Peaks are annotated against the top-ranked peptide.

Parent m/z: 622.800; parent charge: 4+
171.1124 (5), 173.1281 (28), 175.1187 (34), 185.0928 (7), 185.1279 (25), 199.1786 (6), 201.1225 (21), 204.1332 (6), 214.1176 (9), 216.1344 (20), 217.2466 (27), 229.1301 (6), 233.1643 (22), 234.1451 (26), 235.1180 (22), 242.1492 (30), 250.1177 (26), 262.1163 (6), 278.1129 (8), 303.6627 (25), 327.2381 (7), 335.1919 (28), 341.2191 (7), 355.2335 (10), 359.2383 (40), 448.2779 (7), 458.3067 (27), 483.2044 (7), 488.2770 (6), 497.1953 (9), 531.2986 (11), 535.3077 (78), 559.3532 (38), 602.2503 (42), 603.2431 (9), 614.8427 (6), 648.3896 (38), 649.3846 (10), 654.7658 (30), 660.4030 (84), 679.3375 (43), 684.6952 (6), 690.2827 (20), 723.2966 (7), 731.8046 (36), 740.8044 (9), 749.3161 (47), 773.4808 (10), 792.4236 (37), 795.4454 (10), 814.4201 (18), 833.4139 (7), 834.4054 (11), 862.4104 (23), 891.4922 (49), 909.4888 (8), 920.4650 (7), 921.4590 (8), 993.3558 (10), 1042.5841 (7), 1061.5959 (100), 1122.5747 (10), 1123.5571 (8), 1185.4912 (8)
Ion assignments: 234.1451 -> y2 +SK, 335.1919 -> y3 +T, 448.2779 -> y4 +L, 535.3077 -> y5 +S, 648.3896 -> y6 +I, 909.4888 -> y8 +NF, 278.1129 -> b2 +NY, 497.1953 -> b7 2+, 654.7658 -> b10 2+ +LSD, 690.2827 -> b11 2+ +A, 740.8044 -> b12 2+ +T, 216.1344 -> y2-H2O, 891.4922 -> y8-H2O, 731.8046 -> b12-H2O 2+, 250.1177 -> a2
Top candidate: NYYHDYHLSDATVNFISLTSK (prob. 0.99)
Modified residues: none | Formula: C113H162N28O36 | Explained intensity: 29% | Backbone bonds with an ion: 11 of 20 | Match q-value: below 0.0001 | Precursor neutral mass: 2487.171 Da | Order not shown by the fragments: N1-Y2, Y3-H7, L8-D10, N14-F15, S20-K21
Probably co-isolated: SKPHVNIGTIGHVDHGKTTLTAAITTVLAR/5 at m/z 622.55, with 175.1187 -> y1, 359.2383 -> y3, 458.3067 -> y4, 559.3532 -> y5, 660.4030 -> y6, 773.4808 -> y7

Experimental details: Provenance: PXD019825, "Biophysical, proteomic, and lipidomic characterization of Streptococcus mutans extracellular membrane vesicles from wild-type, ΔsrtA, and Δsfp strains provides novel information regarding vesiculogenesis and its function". Biological source: Streptococcus mutans serotype C. Recorded for this sample: material: cytoplasmic membrane; medium: Terleckyj defined medium; genotype: wild type. Protease for the digest: trypsin. Instrument used: Q Exactive HF.